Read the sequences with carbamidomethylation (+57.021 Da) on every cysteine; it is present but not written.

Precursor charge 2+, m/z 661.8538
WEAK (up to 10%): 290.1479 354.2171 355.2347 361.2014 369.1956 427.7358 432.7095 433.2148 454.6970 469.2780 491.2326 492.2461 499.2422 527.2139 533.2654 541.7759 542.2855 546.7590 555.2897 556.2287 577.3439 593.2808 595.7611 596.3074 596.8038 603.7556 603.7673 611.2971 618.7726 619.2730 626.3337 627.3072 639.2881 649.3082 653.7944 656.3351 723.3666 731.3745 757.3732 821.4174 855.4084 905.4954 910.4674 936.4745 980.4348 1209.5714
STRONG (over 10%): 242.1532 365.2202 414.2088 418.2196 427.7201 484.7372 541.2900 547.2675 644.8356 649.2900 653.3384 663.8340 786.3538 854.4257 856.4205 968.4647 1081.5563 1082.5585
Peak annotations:
m/z 242.1532: b2
m/z 355.2347: b3
m/z 361.2014: y2
m/z 418.2196: y3
m/z 427.7201: y7^2
m/z 469.2780: b4
m/z 484.7372: y8^2
m/z 541.2900: y9^2
m/z 555.2897: y4
m/z 596.3074: y10-H2O^2
m/z 596.8038: y10-NH3^2
m/z 639.2881: y5-NH3
m/z 653.3384: precursor-NH3^2
m/z 656.3351: y5
m/z 757.3732: y6
m/z 854.4257: y7
m/z 905.4954: b8
m/z 968.4647: y8
m/z 1081.5563: y9
m/z 1082.5585: y9 M+1
Peptide call: LQINPTTHGWR
Posterior probability: 99%
PTMs: none; Explained intensity: 54%; Backbone bonds with an ion: 8 of 10; Precursor neutral mass: 1321.693 Da; Residues whose order the peaks leave open: L1-Q2, W10-R11

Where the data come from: Source species: Adineta vaga. Sample conditions: material: whole animal soluble protein extract. Protease used: trypsin. Data acquired on timsTOF Pro.